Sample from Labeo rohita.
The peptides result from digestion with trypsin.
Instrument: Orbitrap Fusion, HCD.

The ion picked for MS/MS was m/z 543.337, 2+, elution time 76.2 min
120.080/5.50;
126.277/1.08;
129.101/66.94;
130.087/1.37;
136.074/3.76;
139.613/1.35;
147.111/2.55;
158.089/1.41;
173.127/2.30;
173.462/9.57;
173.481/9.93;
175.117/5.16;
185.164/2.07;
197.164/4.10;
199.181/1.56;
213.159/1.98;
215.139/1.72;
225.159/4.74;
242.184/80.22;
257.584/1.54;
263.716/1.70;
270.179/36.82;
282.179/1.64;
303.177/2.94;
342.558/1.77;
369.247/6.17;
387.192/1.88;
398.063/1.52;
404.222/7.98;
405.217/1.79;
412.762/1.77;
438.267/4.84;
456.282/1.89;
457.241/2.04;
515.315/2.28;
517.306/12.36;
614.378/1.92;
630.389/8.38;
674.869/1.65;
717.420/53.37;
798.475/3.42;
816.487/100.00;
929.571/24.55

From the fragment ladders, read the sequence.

The precursor appears at m/z 543.337 with charge 2+; its neutral mass is 1084.659 Da.

The y-ion series, read from the C-terminus, with a start of 19.018 (water plus a proton):
y1 175.117: +156.099 = R
y 303.177: +128.060 = tentatively Q, or A + G, order unknown
y 404.222: +101.045 = T
y 517.306: +113.084 = L/I
y 630.389: +113.083 = L/I
y 717.420: +87.031 = S
y 816.487: +99.067 = V
y 929.571: +113.084 = L/I
Remainder from the last y ion to MH+: 156.10 = V with the terminal +57.02

b ions, from the N-terminus, starting at a proton (1.007):
b2 270.179: +269.172 = tentatively L/I + R, order unknown
b3 369.247: +99.068 = V
b4 456.282: +87.035 = S

Reading, N- to C-terminus: (cam)-VLVSLLT[128.060 Da]R (unresolved stretches are given as masses). Each L may be isoleucine.

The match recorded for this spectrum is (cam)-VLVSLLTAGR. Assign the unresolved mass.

- AG: calculated 128.059, observed 128.060
Whole peptide: calculated 1084.660 Da, measured 1084.659.

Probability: 85%
Fragment annotation: {"a1+": 129.101, "y1-NH3+": 158.089, "y1+": 175.117, "LV-CO internal": 185.164, "LV internal": 213.159, "LT internal": 215.139, "a2+": 242.184, "b2+": 270.179, "y3+": 303.177, "b3+": 369.247, "y4-NH3+": 387.192, "y4+": 404.222, "b4-H2O+": 438.267, "b4+": 456.282, "y5+": 517.306, "y6+": 630.389, "y7+": 717.420, "y8-H2O+": 798.475, "y8+": 816.487, "y9+": 929.571}